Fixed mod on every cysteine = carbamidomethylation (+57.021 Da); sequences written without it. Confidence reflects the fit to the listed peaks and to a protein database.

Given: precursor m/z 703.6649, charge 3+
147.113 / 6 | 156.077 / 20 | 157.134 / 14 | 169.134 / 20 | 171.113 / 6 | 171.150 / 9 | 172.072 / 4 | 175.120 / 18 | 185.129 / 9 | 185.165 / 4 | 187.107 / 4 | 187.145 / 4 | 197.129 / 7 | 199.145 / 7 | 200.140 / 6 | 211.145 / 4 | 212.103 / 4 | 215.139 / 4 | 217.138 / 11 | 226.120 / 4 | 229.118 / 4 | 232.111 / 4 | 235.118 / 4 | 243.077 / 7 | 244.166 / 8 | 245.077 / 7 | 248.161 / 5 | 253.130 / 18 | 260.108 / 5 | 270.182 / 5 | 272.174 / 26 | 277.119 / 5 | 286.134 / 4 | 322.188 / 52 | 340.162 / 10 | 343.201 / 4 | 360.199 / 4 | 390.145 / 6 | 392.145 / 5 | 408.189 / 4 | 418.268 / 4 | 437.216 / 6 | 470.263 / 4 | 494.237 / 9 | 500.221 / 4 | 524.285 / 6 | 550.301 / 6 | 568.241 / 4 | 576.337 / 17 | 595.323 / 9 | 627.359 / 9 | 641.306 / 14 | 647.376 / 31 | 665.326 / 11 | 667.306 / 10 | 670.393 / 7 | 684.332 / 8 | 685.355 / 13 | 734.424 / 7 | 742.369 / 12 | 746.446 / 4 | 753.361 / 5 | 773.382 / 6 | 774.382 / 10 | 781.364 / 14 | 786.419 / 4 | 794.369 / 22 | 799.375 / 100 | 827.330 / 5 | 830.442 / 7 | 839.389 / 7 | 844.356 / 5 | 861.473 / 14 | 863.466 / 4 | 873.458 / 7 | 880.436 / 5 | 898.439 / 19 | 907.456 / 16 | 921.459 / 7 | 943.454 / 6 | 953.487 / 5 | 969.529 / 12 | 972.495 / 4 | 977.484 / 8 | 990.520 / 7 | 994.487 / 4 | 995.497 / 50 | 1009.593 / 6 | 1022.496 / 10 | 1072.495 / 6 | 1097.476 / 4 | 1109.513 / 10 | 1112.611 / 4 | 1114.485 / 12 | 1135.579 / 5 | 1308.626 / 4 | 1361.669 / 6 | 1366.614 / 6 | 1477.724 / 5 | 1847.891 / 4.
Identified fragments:
y1 +R 175.120
y2 +F 322.188
y3 +D 437.216
y4 +G 494.237
y5 +F 641.306
y7 +GT 799.375
y8 +V 898.439
y9 +P 995.497
b2 +AL 185.129
b7 684.332
b8 +C 844.356
b11 +VGN 1114.485
y7-H2O 781.364
y8-H2O 880.436
y9-H2O 977.484
b6-NH3 568.241
b7-NH3 667.306
b8-NH3 827.330
b11-NH3 1097.476
a2 157.134
Top hit: ALGNDNVCVGNPVGTFGDFR
Confidence in the match: 0.99
Modifications: only the fixed ones | Chemical formula: C90H137N27O30S | Calculated monoisotopic mass: 2107.9745 Da | Precursor mass error: -0.8 ppm | Share of listed intensity explained: 37% | Protein match: Oligopeptide-binding protein OppA (oppA2, A0ABY3YZP0) | Residues: 407-426 | Measured neutral mass: 2107.973 Da | Stretches of unproven order: A1-L2, G3-V7, V9-N11, G14-T15

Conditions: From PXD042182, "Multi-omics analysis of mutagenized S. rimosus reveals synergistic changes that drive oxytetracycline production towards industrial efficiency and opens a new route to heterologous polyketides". Sample origin: Streptomyces rimosus subsp. rimosus. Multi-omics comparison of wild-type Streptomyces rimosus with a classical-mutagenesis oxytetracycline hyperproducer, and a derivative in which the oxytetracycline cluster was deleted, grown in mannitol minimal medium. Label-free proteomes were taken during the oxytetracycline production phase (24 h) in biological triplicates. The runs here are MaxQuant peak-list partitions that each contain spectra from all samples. Experimental condition: material: cells. Protease: trypsin. Instrument for these spectra: Q Exactive HF. Fragments with a clear isotope pattern were recalculated as singly charged ions.